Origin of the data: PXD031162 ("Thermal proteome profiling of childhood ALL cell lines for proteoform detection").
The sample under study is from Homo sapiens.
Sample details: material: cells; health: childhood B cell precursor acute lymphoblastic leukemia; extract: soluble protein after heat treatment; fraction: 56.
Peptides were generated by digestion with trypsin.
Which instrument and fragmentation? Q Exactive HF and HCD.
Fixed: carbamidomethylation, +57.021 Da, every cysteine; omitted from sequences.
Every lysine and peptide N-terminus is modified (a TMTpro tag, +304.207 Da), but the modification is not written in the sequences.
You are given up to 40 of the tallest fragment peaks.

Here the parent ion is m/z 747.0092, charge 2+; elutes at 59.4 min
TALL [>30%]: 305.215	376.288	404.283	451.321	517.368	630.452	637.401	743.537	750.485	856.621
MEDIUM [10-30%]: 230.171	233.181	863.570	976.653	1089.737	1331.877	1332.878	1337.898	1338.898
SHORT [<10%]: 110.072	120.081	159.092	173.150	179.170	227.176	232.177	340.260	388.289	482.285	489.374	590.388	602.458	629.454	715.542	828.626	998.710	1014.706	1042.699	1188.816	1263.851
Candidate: VLLLLWK
Assignment confidence: 99%
Other contenders: n/a
Theoretical neutral mass: 1492.0038 Da
Precursor mass error: +0.0 ppm
Intensity explained: 81%
Assignments:
imm W: 159.092
int(LL): 227.176
whole tag: 305.215
int(LLL): 340.260
a1+: 376.288
b1+: 404.283
y1+: 451.321
a2+: 489.374
b2+: 517.368
a3+: 602.458
b3+: 630.452
y2+: 637.401
a4+: 715.542
b4+: 743.537
y3+: 750.485
a5+: 828.626
b5+: 856.621
y4+: 863.570
y5+: 976.653
a6+: 1014.706
b6+: 1042.699
y6+: 1089.737